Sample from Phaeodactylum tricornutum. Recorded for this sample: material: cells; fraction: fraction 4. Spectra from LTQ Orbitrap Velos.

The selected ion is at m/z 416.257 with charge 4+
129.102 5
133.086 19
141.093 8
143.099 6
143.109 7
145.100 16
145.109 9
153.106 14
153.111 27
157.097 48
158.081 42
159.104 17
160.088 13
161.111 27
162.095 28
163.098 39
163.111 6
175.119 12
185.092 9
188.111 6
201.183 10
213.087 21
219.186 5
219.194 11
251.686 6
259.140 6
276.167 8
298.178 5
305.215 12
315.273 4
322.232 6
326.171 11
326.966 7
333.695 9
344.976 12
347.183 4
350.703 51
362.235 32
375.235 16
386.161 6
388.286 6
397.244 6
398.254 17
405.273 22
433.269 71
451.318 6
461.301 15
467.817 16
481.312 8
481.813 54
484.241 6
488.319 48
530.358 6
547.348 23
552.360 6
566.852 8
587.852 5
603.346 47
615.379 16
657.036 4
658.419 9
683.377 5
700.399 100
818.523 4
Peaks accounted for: 700.399: y(6), 433.269: b(2), 481.813: b(4) 2+, 350.703: y(6) 2+, 488.319: y(4), 603.346: y(5), 362.235: b(1), 405.273: a(2), 213.087: PD internal, 375.235: y(3), 615.379: y(8) 2+, 305.215: intact tag, 175.119: y(1), 326.171: PDL internal, 185.092: PD-CO internal, 276.167: y(2), 566.852: y(7) 2+, 530.358: PK[+304.2054] internal, 259.140: y(2)-NH3, 587.852: b(6) 2+, 683.377: y(6)-NH3
Possible sequences:
  [+304.2054]-GAPK[+304.2054]PDLVTR [high, 99%]
Mods: an iTRAQ 8-plex tag on the N-terminus and an iTRAQ 8-plex tag on K4 | Molecular formula: C60[13C]14H128N20[15N]2O20 | Calculated monoisotopic mass: 1661.0086 Da | Matched intensity: 51% | Backbone bonds with an ion: 9 of 9 | Stretches of unproven order: none